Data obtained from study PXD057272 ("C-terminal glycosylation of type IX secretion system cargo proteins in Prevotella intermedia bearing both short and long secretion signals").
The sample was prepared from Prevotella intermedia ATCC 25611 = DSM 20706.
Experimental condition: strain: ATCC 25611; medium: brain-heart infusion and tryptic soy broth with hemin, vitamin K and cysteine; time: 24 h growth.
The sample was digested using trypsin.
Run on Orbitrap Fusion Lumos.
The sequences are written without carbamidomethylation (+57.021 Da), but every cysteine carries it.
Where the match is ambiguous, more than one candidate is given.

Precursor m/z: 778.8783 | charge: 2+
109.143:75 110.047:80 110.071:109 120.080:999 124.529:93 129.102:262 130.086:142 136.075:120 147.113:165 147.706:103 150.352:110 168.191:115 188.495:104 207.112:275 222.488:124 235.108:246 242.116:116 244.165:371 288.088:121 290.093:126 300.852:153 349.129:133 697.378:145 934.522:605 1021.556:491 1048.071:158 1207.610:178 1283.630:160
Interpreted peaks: 147.113 (y1 +K), 934.522 (y8), 1021.556 (y9 +S), 1207.610 (y11 +GE), 235.108 (b2 +FS), 129.102 (y1-H2O), 130.086 (y1-NH3), 207.112 (a2), 120.080 (immonium F), 136.075 (immonium Y)
Suggested sequence: FSDGESPYTALELK [0.90]
Mods: none
Molecular formula: C70H105N15O25
Mass error: +0.9 ppm
Intensity explained: 59%
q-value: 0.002
Neutral mass: 1555.742 Da